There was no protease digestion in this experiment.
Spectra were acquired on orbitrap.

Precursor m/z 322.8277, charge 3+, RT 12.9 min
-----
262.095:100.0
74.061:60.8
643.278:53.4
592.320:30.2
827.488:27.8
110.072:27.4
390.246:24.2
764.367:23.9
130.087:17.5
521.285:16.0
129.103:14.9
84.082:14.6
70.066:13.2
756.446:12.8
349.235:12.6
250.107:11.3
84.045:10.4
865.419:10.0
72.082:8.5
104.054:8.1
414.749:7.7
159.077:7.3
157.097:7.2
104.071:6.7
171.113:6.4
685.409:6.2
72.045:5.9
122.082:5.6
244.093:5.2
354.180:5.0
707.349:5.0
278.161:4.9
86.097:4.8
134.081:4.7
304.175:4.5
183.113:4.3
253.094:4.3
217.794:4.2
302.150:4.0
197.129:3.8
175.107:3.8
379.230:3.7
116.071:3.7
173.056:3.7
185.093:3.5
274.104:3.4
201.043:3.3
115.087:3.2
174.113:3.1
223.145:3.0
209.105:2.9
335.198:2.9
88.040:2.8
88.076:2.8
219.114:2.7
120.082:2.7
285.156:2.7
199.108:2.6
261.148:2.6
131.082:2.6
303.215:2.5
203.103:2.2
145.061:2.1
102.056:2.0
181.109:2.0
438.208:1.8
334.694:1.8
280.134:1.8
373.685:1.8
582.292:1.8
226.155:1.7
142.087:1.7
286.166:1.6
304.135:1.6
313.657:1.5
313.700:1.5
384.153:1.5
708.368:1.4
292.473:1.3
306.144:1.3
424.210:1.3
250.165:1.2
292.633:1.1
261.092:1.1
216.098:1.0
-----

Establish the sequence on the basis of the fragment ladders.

The precursor appears at m/z 322.8277 with charge 3+; its neutral mass is 965.461 Da.

Stepping through the y ions from the C-terminus, beginning from water plus a proton (19.018):
y2 303.215: +284.197 = possibly K + R
y3 390.246: +87.031 = S
y4 521.285: +131.039 = M
y5 592.320: +71.035 = A
y6 707.349: +115.029 = D
y7 764.367: +57.018 = G
y8 865.419: +101.052 = T
The whole peptide (MH+) lies 101.05 above the last y ion, matching T

These steps get as far as TTGDAMS(284.197 Da), leaving the gaps open.

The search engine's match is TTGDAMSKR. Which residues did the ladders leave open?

Gap 284.197 -> KR (284.196)
Total: 965.460 Da calculated, 965.461 Da from the precursor.

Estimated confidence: secure, 99%
Assigned peaks: a1 (74.061) | y5 (592.320) | y3 (390.246) | y7 (764.367) | y4 (521.285) | immonium K-NH3 (84.082) | y8 (865.419) | immonium M (104.054) | int GDA (244.093) | y6++ (354.180) | y6 (707.349) | a2 (175.107) | b2-H2O (185.093) | int TGD (274.104) | immonium D (88.040) | y4++ (261.148) | y2 (303.215) | b2 (203.103) | y7-H2O++ (373.685) | y8-H2O++ (424.210)